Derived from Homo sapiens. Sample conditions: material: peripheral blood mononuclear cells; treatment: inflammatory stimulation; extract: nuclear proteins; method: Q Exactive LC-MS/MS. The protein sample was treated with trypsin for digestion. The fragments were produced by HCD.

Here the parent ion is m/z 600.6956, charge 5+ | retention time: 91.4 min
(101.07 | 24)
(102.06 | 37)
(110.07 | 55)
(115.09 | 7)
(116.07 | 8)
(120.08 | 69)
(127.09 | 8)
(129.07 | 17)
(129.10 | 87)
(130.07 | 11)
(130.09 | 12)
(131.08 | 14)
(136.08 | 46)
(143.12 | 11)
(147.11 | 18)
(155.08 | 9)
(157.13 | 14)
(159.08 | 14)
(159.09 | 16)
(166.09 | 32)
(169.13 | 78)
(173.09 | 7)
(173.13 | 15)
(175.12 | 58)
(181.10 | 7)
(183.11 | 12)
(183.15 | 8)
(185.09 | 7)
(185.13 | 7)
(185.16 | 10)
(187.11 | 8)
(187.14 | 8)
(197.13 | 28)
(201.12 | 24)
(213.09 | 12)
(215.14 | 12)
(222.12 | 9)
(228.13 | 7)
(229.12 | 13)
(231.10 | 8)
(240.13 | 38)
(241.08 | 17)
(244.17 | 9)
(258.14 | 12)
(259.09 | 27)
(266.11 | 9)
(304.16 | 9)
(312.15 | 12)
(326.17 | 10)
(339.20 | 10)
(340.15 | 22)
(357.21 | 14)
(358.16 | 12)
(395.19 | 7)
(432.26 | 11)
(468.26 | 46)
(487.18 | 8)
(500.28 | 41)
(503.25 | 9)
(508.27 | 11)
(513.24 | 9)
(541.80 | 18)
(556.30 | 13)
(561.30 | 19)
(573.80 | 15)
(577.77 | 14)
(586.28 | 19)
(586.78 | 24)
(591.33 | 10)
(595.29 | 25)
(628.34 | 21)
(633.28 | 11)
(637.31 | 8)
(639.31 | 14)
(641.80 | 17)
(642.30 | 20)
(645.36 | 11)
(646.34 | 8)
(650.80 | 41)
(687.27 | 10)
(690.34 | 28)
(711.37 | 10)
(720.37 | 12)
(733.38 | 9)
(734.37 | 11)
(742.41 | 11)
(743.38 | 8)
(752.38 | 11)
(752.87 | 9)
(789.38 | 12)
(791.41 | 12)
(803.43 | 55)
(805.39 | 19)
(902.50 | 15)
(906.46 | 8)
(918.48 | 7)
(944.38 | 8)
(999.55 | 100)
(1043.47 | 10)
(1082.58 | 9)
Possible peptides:
#1 EKVWAHYEEQPVEEVM(ox)PVLEEKER (high)
PTMs: oxidation on M16
Monoisotopic mass: 2998.4382 Da
Share of listed intensity explained: 45%
Protein match: Staphylococcal nuclease domain-containing protein 1 (SND1, Q7KZF4)
Position in protein: 655-678
Taxon: Homo sapiens
Observed mass: 2998.442 Da
Stretches of unproven order: E1-K2, W4-E9, P11-V12, E13-V15
Fragment matches:
y8 999.55
y1 175.12
imm H 110.07
y6 803.43
imm Y 136.08
b10(2+) 650.80
y8(2+) 500.28
b2-H2O 240.13
a1 102.06
y5 690.34
imm Q 101.07
b9(2+) 586.78
VEE-H2O internal 340.15
b10-NH3(2+) 642.30
y4 561.30
y9-CH4SO(2+) 541.80
b10-H2O(2+) 641.80
imm W 159.09
y9(2+) 573.80
y7 902.50
b3 357.21
b9-H2O(2+) 577.77
y12-CH4SO(2+) 720.37
VEE internal 358.16
b2 258.14
y3 432.26
y12(2+) 752.38
b6-NH3 734.37
b3-H2O 339.20
PVE internal 326.17
y2 304.16
y9-CH4SO 1082.58
b6-H2O 733.38
b8-H2O(2+) 513.24
WAH internal 395.19